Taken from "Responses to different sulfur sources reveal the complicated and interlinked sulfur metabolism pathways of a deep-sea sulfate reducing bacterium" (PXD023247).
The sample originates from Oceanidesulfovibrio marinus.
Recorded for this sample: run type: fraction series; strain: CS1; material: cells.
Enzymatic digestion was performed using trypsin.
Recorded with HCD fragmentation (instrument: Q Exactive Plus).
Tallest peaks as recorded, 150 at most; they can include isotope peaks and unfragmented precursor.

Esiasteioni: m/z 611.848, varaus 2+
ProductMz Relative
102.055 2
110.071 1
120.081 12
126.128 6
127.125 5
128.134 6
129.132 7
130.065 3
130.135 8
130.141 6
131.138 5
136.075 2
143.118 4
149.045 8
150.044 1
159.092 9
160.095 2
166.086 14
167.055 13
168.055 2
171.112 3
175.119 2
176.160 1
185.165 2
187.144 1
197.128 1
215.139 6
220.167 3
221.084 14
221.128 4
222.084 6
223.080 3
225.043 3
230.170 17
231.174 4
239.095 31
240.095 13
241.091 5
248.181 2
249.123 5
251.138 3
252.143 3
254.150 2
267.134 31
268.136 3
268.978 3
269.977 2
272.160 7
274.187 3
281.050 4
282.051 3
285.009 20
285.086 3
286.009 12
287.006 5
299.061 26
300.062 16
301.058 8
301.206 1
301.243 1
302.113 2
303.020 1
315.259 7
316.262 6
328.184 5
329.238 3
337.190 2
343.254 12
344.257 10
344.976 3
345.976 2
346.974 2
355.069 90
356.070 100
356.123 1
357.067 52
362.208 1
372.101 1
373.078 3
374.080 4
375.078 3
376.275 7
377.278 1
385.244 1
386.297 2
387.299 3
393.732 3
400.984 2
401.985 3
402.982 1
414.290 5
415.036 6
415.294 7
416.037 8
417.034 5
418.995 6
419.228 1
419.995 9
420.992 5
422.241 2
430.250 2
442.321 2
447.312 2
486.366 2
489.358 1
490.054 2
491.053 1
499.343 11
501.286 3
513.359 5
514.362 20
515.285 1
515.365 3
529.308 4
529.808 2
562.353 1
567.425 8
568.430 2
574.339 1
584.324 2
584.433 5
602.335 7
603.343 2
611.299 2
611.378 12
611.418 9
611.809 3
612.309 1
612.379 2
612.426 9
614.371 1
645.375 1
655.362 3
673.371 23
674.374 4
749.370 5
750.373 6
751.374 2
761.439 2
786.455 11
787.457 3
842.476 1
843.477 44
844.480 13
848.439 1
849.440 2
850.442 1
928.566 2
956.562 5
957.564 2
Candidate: (+229.16)-AEATALGITF, 99%
Modified residues: a TMT 6/10/11-plex tag on the N-terminus | Calculated mass: 1221.6808 Da | Matched intensity: 25% | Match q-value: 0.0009 | Taxon: Oceanidesulfovibrio marinus | Order taken from the database: none
Assignments:
166.086 y1+
267.134 y2+
301.206 b1+
430.250 b2+
501.286 b3+
602.335 b4+
673.371 b5+
786.455 b6+
843.477 b7+
956.562 b8+
249.123 y2-H2O+
362.208 y3-H2O+
419.228 y4-H2O+
584.324 b4-H2O+
655.362 b5-H2O+
574.339 a4+
645.375 a5+
928.566 a8+
102.055 imm(E)
120.081 imm(F)
230.170 tag ion
126.128 reporter ion
127.125 reporter ion
128.134 reporter ion
129.132 reporter ion
130.135 reporter ion
130.141 reporter ion
131.138 reporter ion
231.174 tag ion isotope
268.136 y2+ isotope
603.343 b4+ isotope
674.374 b5+ isotope
787.457 b6+ isotope
844.480 b7+ isotope
957.564 b8+ isotope